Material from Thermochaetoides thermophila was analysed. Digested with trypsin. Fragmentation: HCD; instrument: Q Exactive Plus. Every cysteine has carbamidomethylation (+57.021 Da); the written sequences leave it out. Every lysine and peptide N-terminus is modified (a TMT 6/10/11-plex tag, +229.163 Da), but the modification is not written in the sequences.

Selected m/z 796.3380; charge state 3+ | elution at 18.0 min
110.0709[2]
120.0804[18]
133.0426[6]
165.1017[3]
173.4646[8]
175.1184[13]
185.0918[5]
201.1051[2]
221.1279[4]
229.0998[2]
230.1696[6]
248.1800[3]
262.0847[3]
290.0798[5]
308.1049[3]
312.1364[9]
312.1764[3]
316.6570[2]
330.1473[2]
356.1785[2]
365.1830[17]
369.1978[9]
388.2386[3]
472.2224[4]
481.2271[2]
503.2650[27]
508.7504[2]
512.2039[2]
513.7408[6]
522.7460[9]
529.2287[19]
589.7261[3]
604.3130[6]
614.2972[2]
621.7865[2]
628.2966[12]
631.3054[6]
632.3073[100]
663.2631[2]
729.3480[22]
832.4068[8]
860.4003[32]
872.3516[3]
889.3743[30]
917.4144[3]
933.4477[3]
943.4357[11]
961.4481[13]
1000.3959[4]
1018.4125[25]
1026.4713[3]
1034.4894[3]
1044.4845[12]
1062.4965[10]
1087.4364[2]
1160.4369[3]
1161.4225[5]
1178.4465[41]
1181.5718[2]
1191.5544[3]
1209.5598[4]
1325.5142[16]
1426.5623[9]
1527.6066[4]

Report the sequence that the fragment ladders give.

Precursor m/z 796.3380, charge 3+, neutral mass 2385.992 Da.

Reading from the C-terminal end, the y series starts at water plus a proton (19.018):
y1 175.1184: +156.1006 = R
y2 312.1764: +137.0580 = H
y3 369.1978: +57.0214 = G
y4 529.2287: +160.0309 = C(+57.02)
y5 628.2966: +99.0679 = V
y7 889.3743: +261.0777 = perhaps C(+57.02) + T, or M(+15.99) + N (order unknown)
y8 1018.4125: +129.0382 = E
y9 1178.4465: +160.0340 = C(+57.02)
y10 1325.5142: +147.0677 = F
y11 1426.5623: +101.0481 = T
y12 1527.6066: +101.0443 = T
Gap between the last y ion and the whole peptide (MH+): 859.39 = a gap (residues unknown)

b series from the N-terminal end, starting value H+ (1.007):
b2 388.2386: +387.2313 = perhaps A + S, or G + T, after taking off the terminal +229.16 (order unknown)
b3 503.2650: +115.0264 = D
b4 632.3073: +129.0423 = E
b6 860.4003: +228.0930 = perhaps D + L/I, or E + V, or M + P, or N + N (order unknown)
b7 961.4481: +101.0478 = T
b8 1062.4965: +101.0484 = T
b9 1209.5598: +147.0633 = F

The steps fix <387.2313>DE<228.0930>TTFCE<261.0777>VCGHR, where a mass stands for residues that they leave open.

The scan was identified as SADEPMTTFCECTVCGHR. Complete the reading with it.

387.2313: (+229.16)-SA, 387.232 by calculation
228.0930: PM, 228.093 by calculation
261.0777: C(+57.02)T, 261.078 by calculation
Total: 2386.001 Da calculated, 2385.992 Da from the precursor.

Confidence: 99%
Peak annotations: 110.07 is imm. H, 120.08 is imm. F, 133.04 is imm. C(cam), 175.12 is y1+, 201.11 is internal PM-CO, 229.10 is internal PM, 230.17 is cleaved tag, 262.08 is internal CT, 290.08 is internal CE, 308.10 is internal FC, 312.14 is internal PMT-H2O, 312.18 is y2+, 330.15 is internal PMT, 369.20 is y3+, 388.24 is b2+, 503.27 is b3+, 512.20 is y4-NH3+, 529.23 is y4+, 589.73 is y9++, 604.31 is a4+, 614.30 is b4-H2O+, 628.30 is y5+, 632.31 is b4+, 663.26 is y10++, 832.41 is a6+, 860.40 is b6+, 872.35 is y7-NH3+, 889.37 is y7+, 933.45 is a7+, 943.44 is b7-H2O+, 961.45 is b7+, 1000.40 is y16++, 1018.41 is y8+, 1044.48 is b8-H2O+, 1062.50 is b8+, 1160.44 is y9-H2O+, 1161.42 is y9-NH3+, 1178.45 is y9+, 1181.57 is a9+, 1191.55 is b9-H2O+, 1209.56 is b9+, 1325.51 is y10+, 1426.56 is y11+, 1527.61 is y12+